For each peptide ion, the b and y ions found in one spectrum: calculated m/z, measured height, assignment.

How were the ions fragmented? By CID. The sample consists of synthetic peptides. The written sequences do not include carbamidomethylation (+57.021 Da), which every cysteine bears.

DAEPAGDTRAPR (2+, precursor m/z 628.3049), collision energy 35
187.071,1 b2|272.172,2 y2|316.114,1 b3|343.209,3 y3|358.196,1 y6 2+|386.707,1 y7 2+
413.167,1 b4|422.225,1 y8 2+|470.752,60 y9 2+|484.204,1 b5|499.310,1 y4|535.273,3 y10 2+
541.225,2 b6|541.249,2 b11 2+|570.791,100 y11 2+|600.358,26 y5|656.252,4 b7|715.385,1 y6
757.300,1 b8|772.406,1 y7|843.443,1 y8|913.401,2 b9|940.496,2 y9|984.438,2 b10
1069.538,1 y10|1081.491,1 b11

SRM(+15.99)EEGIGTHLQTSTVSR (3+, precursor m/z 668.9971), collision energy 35
196.092,1 b3 2+|244.140,2 b2|262.151,3 y2|275.153,4 y5 2+|325.134,2 b5 2+|325.677,2 y6 2+
353.645,1 b6 2+|361.219,2 y3|391.176,15 b3|410.187,2 b7 2+|438.698,5 b8 2+|446.248,2 y8 2+
462.267,5 y4|489.221,4 b9 2+|514.778,20 y9 2+|520.218,6 b4|549.299,21 y5|557.751,45 b10 2+
565.302,8 y10 2+|593.812,13 y11 2+|614.293,35 b11 2+|649.261,39 b5|650.347,100 y6|650.354,100 y12 2+
678.865,12 y13 2+|706.282,7 b6|728.846,9 b13 2+|743.386,10 y14 2+|772.362,8 b14 2+|778.405,62 y7
807.908,71 y15 2+|819.367,13 b7|872.420,8 b16 2+|876.388,8 b8|881.425,8 y16 2+|891.489,42 y8
959.476,6 y17 2+|977.436,16 b9|1028.548,7 y9|1114.495,4 b10|1129.596,1 y10|1186.617,1 y11
1227.579,1 b11|1356.723,1 y13|1485.766,1 y14

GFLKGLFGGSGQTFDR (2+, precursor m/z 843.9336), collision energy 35
290.146,1 y2|318.181,4 b3|434.201,1 y8 2+|437.214,2 y3|439.250,1 b9 2+|446.276,4 b4
482.766,1 b10 2+|503.298,6 b5|511.277,1 b11 2+|536.246,1 y10 2+|538.262,5 y4|575.306,1 b12 2+
616.382,15 b6|666.321,16 y5|685.347,23 y13 2+|699.364,1 b14 2+|723.342,11 y6|741.889,20 y14 2+
763.450,20 b7|810.374,8 y7|815.423,100 y15 2+|820.472,10 b8|867.396,17 y8|877.493,3 b9
924.417,52 y9|964.525,4 b10|1021.547,6 b11|1071.485,57 y10|1149.605,4 b12|1184.569,13 y11
1241.591,75 y12|1250.653,2 b13|1369.686,7 y13|1397.721,1 b14|1482.770,1 y14|1512.748,11 b15

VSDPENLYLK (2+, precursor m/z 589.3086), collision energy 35
187.108,6 b2|260.197,3 y2|302.135,16 b3|390.219,1 y6 2+|399.187,1 b4|423.260,9 y3
438.745,24 y7 2+|496.258,57 y8 2+|528.230,2 b5|536.344,3 y4|539.774,4 y9 2+|642.273,2 b6
650.387,4 y5|755.357,6 b7|779.430,3 y6|876.483,100 y7|918.420,5 b8|991.509,61 y8
1031.504,7 b9|1078.542,16 y9

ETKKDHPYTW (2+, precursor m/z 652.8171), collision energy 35
205.097,7 y1|231.098,1 b2|306.145,51 y2|352.164,6 y5 2+|359.193,3 b3|370.190,1 b6 2+
469.208,14 y3|473.725,8 y7 2+|487.287,5 b4|500.248,11 b8 2+|537.772,27 y8 2+|550.772,58 b9 2+
566.261,100 y4|588.296,66 y9 2+|602.314,29 b5|703.320,46 y5|739.373,60 b6|818.347,29 y6
836.426,3 b7|946.442,20 y7|999.489,24 b8|1074.537,3 y8|1100.537,6 b9

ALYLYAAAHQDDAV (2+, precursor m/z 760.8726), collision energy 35
304.150,1 y3|348.192,4 b3|419.177,1 y4|461.276,4 b4|487.758,1 b9 2+|547.236,3 y5
551.788,1 b10 2+|587.280,1 y11 2+|609.301,4 b11 2+|624.339,6 b5|666.815,36 b12 2+|668.812,3 y12 2+
684.295,7 y6|695.376,13 b6|702.333,100 b13 2+|725.354,1 y13 2+|755.332,1 y7|766.413,3 b7
826.369,8 y8|837.451,10 b8|897.406,8 y9|974.509,6 b9|1060.469,7 y10|1102.568,4 b10
1173.553,2 y11|1217.595,5 b11|1332.622,8 b12|1336.617,1 y12|1403.659,3 b13|1449.701,1 y13

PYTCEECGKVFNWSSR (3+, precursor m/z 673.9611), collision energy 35
261.123,5 b2|262.151,2 y2|268.135,1 y4 2+|325.156,1 y5 2+|349.183,2 y3|362.171,3 b3
398.690,1 y6 2+|448.225,1 y7 2+|512.272,2 y8 2+|522.202,1 b4|535.262,7 y4|540.783,4 y9 2+
563.221,1 b9 2+|612.755,6 b10 2+|620.798,7 y10 2+|649.305,9 y5|651.244,5 b5|685.320,4 y11 2+
686.289,2 b11 2+|743.310,2 b12 2+|749.841,7 y12 2+|780.287,4 b6|796.374,19 y6|836.350,1 b13 2+
880.380,100 y14 2+|895.442,11 y7|923.382,1 b15 2+|940.318,2 b7|997.339,2 b8|1023.537,1 y8
1080.558,1 y9|1125.434,2 b9|1224.502,1 b10|1240.589,1 y10|1369.632,1 y11|1371.571,1 b11
1485.614,1 b12|1498.674,1 y12|1671.693,1 b13

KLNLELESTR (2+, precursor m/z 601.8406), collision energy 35
175.119,3 y1|242.186,10 b2|276.167,6 y2|303.166,1 y5 2+|356.224,5 b6 2+|356.229,5 b3
363.199,26 y3|424.230,6 y7 2+|464.261,1 b8 2+|469.313,7 b4|481.251,1 y8 2+|492.241,22 y4
537.793,2 y9 2+|605.325,11 y5|711.440,6 b6|734.368,62 y6|840.483,12 b7|847.452,38 y7
927.515,3 b8|961.495,100 y8|1028.562,3 b9|1074.579,64 y9

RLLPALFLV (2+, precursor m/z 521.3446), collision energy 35
231.170,6 y2|270.192,1 b2|276.187,1 b5 2+|332.729,1 b6 2+|378.239,4 y3|383.277,3 b3
406.263,17 b7 2+|462.805,100 b8 2+|480.329,1 b4|491.323,1 y4|551.366,1 b5|562.360,1 y5
659.413,3 y6|664.450,7 b6|772.497,1 y7|811.519,27 b7|885.581,1 y8|924.603,4 b8

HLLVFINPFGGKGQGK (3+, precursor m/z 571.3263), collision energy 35
195.111,1 y4 2+|204.134,1 y2|232.155,1 b4 2+|251.150,19 b2|259.158,1 y5 2+|287.669,1 y6 2+
305.689,1 b5 2+|316.180,1 y7 2+|332.193,1 y3|362.231,2 b6 2+|364.234,5 b3|389.214,6 y4
389.714,6 y8 2+|419.253,2 b7 2+|438.240,41 y9 2+|463.303,9 b4|467.779,4 b8 2+|495.262,15 y10 2+
517.309,2 y5|541.313,2 b9 2+|551.804,9 y11 2+|574.331,1 y6|598.335,1 b11 2+|610.371,21 b5
625.338,18 y12 2+|631.352,24 y7|662.382,1 b12 2+|674.872,17 y13 2+|690.893,1 b13 2+|723.455,18 b6
731.414,100 y14 2+|754.922,1 b14 2+|778.421,9 y8|783.433,2 b15 2+|787.956,31 y15 2+|837.498,26 b7
875.473,23 y9|934.551,1 b8|989.516,6 y10|1081.619,1 b9|1102.600,1 y11|1138.641,1 b10
1195.662,1 b11|1249.669,1 y12|1323.757,1 b12|1348.737,1 y13

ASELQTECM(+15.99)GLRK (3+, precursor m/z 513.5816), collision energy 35
147.113,1 y1|152.111,1 y2 2+|159.076,4 b2|237.163,1 y4 2+|288.119,4 b3|303.214,1 y2
310.681,1 y5 2+|390.696,3 y6 2+|401.203,6 b4|416.298,1 y3|455.218,9 y7 2+|473.319,1 y4
505.742,18 y8 2+|529.262,2 b5|569.771,33 y9 2+|620.355,1 y5|626.313,45 y10 2+|630.309,2 b6
690.834,100 y11 2+|696.816,1 b12 2+|734.350,25 y12 2+|759.352,1 b7|780.385,1 y6|1010.476,1 y8

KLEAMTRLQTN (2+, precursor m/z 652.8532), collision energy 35
234.108,9 y2|242.186,12 b2|287.157,1 b5 2+|316.180,1 y5 2+|362.167,3 y3|371.229,13 b3
415.731,3 b7 2+|442.266,12 b4|472.273,3 b8 2+|475.251,4 y4|532.264,6 y9 2+|536.303,38 b9 2+
573.307,36 b5|586.826,77 b10 2+|631.352,28 y5|674.354,5 b6|732.400,46 y6|830.455,23 b7
863.440,43 y7|934.477,63 y8|943.539,27 b8|1063.520,100 y9|1071.598,23 b9|1172.646,4 b10
1176.604,55 y10